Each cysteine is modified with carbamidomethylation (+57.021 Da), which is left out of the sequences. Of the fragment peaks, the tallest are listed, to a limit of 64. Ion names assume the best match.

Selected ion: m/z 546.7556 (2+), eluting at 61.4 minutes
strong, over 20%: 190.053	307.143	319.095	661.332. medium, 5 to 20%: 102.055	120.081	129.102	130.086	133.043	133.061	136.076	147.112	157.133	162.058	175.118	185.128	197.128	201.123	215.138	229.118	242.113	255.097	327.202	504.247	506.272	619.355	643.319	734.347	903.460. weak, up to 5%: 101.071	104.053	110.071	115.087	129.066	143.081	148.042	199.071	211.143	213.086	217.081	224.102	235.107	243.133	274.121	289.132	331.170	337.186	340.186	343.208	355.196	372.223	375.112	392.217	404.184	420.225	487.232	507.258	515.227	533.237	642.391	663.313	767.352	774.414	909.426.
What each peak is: 147.112: y1 +K; 307.143: y2 +C; 420.225: y3 +L; 507.258: y4 +S; 661.332: y6 +PG; 331.170: y6(2+); 774.414: y7 +I; 903.460: y8 +E; 190.053: b1 +[Acetyl]-M[Oxidation]; 319.095: b2 +E; 129.102: y1-18; 130.086: y1-17; 289.132: y2-18; 643.319: y6-18; 255.097: b2-64; 162.058: a1; 404.184: a3; 201.123: internal SL; 211.143: internal IP; 215.138: internal EI-28; 224.102: internal PGS-18; 242.113: internal PGS; 243.133: internal EI; 274.121: internal LC; 340.186: internal EIP; 355.196: internal IPGS; 515.227: internal PGSLC; 102.055: E immonium; 104.053: M immonium; 133.043: C(cam) immonium
Peptide call: [Acetyl]-M[Oxidation]EIPGSLCK
Match confidence: almost certain, 99%
Close rivals: none
PTMs: acetylation on the N-terminus and oxidation on M1 | Mass error: -2.3 ppm | Intensity explained: 70% | Source protein: Bifunctional 3'-phosphoadenosine 5'-phosphosulfate synthase 1 (PAPSS1, O43252) | Residues: 1-9 | Species: Homo sapiens | Measured neutral mass: 1091.497 Da | Order not shown by the fragments: P4-G5

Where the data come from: The sample comes from Homo sapiens. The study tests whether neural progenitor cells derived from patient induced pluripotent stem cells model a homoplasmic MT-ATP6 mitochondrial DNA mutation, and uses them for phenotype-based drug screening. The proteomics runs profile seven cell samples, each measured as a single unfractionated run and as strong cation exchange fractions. Cell proteome digests analysed on a Q Exactive Plus, either as one unfractionated run or after strong cation exchange (SCX) peptide fractionation. The sample: method: strong cation exchange fractionation; extract: strong cation exchange peptide fraction; fraction: SCX fraction 2. Cleavage enzyme: trypsin. Fragmentation was carried out by HCD.